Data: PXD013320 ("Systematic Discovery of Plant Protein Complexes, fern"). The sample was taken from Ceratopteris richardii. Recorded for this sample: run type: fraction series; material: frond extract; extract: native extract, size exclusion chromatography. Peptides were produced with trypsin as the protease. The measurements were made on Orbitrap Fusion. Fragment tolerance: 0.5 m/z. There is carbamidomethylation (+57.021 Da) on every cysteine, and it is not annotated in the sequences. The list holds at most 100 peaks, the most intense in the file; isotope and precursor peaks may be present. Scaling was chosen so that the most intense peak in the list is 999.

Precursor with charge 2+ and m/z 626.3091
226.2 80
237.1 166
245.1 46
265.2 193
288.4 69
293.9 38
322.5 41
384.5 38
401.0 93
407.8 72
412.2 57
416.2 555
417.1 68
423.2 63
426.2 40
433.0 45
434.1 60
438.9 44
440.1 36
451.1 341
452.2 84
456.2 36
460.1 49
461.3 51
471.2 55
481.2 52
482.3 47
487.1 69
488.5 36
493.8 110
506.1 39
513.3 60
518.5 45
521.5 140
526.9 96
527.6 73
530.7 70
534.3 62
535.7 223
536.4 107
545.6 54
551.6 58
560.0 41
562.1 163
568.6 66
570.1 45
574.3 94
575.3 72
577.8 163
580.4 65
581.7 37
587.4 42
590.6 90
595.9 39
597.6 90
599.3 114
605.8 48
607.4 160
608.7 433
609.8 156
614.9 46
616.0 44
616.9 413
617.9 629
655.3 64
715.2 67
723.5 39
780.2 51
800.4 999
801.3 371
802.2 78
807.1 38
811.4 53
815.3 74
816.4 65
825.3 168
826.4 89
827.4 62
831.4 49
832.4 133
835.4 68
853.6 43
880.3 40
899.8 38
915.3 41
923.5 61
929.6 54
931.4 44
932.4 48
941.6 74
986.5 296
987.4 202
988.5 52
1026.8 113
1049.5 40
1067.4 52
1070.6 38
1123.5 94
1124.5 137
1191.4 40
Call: KPEEITKDEY, strong
Modified residues: none
Elemental formula: C55H86N12O21
Explained intensity: 13%
Bonds covered: 6 of 9
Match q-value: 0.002
What each peak is: 426.2 (y3), 655.3 (y5), 1123.5 (y9), 562.1 (y9 2+), 226.2 (b2), 597.6 (b5), 941.6 (b8), 1070.6 (b9), 535.7 (b9 2+), 923.5 (b8-H2O), 456.2 (a4), 616.9 (precursor-H2O 2+)